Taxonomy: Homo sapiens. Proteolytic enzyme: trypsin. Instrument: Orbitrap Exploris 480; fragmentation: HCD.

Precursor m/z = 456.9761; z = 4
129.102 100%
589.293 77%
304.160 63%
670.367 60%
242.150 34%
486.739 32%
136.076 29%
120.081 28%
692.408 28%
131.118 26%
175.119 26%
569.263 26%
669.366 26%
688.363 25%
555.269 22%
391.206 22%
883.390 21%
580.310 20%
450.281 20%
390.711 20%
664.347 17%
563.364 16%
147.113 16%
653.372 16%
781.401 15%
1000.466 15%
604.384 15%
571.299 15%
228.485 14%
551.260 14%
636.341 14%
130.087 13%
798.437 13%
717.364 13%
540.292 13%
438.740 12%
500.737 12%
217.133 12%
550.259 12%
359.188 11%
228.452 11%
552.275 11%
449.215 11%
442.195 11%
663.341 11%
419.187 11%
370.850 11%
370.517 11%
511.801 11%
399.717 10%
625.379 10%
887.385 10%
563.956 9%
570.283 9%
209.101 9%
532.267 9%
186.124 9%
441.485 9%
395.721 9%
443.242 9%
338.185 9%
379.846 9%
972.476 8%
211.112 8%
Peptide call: DRKGEEDGLHVGLDER
Reliability: 99%
PTMs: none | Mass error: -0.5 ppm | Matched intensity: 25% | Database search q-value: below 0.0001 | Protein match: Zinc finger protein 536 (ZNF536, O15090) | Protein positions: 656-671
Assigned peaks: y1 at 175.119, y2 at 304.160, y3 at 419.187, y4 at 532.267, y5 at 589.293, y6 at 688.363, y10(3+) at 370.850, b8 at 887.385, b9 at 1000.466, b9(2+) at 500.737, b10(2+) at 569.263, b10(3+) at 379.846, a9 at 972.476